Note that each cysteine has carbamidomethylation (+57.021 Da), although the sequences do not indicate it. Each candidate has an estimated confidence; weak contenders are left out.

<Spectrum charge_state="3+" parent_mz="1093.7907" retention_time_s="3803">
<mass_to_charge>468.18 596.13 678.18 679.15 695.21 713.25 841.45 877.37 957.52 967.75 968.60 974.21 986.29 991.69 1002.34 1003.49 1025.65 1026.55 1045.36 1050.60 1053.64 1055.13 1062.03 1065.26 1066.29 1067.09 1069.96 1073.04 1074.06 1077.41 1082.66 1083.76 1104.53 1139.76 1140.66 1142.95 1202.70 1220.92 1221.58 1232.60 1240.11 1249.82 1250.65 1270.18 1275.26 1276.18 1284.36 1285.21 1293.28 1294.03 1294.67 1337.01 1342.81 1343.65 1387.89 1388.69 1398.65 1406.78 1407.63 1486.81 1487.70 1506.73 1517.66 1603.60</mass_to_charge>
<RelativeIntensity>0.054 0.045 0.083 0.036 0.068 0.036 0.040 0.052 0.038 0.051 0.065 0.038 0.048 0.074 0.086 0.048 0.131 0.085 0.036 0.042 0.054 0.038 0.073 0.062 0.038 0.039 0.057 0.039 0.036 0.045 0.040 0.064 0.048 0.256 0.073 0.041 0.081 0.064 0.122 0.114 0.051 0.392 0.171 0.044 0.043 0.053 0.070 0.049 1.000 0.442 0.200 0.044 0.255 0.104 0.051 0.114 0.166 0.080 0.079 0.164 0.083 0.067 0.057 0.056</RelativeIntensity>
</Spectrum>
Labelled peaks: 468.18 [b3]; 596.13 [b4]; 678.18 [b5-NH3 or y16-H2O(3+)]; 695.21 [b5]; 713.25 [y5]; 841.45 [y6]; 1002.34 [b8]; 1003.49 [b8 isotope]; 1025.65 [y16(2+)]; 1139.76 [y18(2+)]; 1249.82 [y20(2+)]; 1293.28 [y21(2+)]; 1342.81 [y22(2+)]; 1398.65 [y11]; 1406.78 [y23(2+)]; 1486.81 [y24(2+)]
Shortlist:
1) CFCQVSGYLDDCTCDVETIDKFNNYR (99%)
Modified residues: only the fixed ones
Formula: C137H203N37O49S4
Calculated monoisotopic mass: 3278.3413 Da
Error: +2.7 ppm
Backbone bonds with an ion: 10 of 25
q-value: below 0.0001
Order not shown by the fragments: C1-F2, G7-Y8, L9-D10, D11-D15, V16-D20, F22-R26

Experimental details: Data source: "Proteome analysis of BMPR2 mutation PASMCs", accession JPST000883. The sample was sourced from Mus musculus. Sample details: material: pulmonary artery smooth muscle cells; treatment: hypoxia. Protease used: trypsin. The instrument used was Orbitrap Fusion ETD. Fragment masses are of low resolution, good to about 0.5 m/z.